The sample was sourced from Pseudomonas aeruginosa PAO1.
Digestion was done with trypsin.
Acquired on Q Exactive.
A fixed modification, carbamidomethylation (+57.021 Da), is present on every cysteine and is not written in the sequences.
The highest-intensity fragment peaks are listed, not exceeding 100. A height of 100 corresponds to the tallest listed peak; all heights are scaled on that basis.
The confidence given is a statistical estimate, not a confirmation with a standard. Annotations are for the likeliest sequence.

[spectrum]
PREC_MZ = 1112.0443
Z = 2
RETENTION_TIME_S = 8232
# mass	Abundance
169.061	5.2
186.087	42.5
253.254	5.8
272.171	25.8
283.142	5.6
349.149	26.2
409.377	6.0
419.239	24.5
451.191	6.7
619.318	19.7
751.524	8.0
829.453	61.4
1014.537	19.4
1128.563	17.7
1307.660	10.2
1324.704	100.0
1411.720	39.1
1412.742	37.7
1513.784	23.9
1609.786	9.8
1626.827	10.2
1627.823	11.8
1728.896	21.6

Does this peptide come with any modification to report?
Nope.

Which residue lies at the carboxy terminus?
Arginine, i.e. R.

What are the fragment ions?
m/z 272.171: y2+
m/z 419.239: y3+
m/z 619.318: y5+
m/z 829.453: y7+
m/z 1014.537: y9+
m/z 1324.704: y12+
m/z 1411.720: y13+
m/z 1626.827: y15+
m/z 186.087: b2+
m/z 349.149: b3+
m/z 1307.660: y12-NH3+
m/z 1609.786: y15-NH3+
m/z 169.061: b2-NH3+
m/z 1627.823: y15+ 13C

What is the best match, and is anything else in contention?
{"GQYFTNTSPVNGQPIAEFPR": "99%"}

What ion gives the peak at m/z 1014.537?
It is y9+ at m/z 1014.537: the last 9 residues (GQPIAEFPR), charge 1+.

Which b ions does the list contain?
b2 and b3.

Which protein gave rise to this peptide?
Acetaldehyde dehydrogenase (exaC, Q9ZAA1), residues 33 to 52; it is shared, with other genes numbering 18.